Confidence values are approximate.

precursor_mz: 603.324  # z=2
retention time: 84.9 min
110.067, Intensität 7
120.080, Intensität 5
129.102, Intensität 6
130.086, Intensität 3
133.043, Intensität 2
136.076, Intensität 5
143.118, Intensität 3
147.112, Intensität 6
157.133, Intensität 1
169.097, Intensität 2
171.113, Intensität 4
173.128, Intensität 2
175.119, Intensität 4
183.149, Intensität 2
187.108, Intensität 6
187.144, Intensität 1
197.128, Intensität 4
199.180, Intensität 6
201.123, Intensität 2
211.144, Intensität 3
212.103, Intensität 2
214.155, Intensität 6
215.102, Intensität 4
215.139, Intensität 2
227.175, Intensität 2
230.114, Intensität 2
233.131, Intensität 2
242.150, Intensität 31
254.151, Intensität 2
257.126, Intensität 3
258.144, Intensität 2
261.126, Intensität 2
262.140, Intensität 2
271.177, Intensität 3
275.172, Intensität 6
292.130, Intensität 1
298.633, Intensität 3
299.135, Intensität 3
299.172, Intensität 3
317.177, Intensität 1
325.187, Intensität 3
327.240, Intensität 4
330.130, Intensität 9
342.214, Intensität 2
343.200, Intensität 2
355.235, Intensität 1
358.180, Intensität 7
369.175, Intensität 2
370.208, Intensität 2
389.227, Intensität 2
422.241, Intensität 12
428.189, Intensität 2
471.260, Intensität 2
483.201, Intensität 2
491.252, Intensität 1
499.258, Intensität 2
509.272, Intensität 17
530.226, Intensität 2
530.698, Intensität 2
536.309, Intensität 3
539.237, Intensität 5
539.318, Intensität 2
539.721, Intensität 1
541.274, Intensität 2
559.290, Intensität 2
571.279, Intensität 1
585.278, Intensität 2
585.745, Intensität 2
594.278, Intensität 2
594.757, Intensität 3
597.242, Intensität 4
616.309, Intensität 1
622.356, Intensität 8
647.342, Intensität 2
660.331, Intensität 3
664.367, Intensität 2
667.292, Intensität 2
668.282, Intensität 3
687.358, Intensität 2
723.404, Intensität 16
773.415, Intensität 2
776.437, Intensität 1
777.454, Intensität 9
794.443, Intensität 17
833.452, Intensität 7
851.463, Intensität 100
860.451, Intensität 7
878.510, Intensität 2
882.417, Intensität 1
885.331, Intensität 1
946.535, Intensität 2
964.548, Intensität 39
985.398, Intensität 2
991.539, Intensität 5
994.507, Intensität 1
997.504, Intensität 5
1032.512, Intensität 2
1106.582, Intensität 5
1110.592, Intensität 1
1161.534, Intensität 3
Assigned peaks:
147.112	y1
536.309	y4
664.367	y5
777.454	y6
389.227	y6^2
991.539	y8
1106.582	y9
215.102	b2
330.130	b3
129.102	y1-H2O
130.086	y1-NH3
258.144	y2-H2O
647.342	y5-NH3
187.108	a2
120.080	Imm-F
What it could be:
1. VDDVIQFIEK (prob. 90%)
Molecular formula: C55H88N12O18 | Monoisotopic mass: 1204.6340 Da | Matched intensity: 14% | Observed mass: 1204.633 Da
Likely co-fragmented peptide: AGIIGATLSFGAK/2 at m/z 603.35, with b3 242.150, y3 275.172, b4 355.235, y4 422.241, y5 509.272, y6 622.356, y7 723.404, y8 794.443, y9 851.463, y10 964.548

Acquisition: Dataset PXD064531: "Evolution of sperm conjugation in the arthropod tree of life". The sample: organism: Cuerna striata; material: spermatostyles (pooled from several males); extract: SDS-PAGE gel slice, in-gel tryptic digest; fraction: gel slice 4. The peptides result from digestion with trypsin. Data acquired on Orbitrap Fusion Lumos.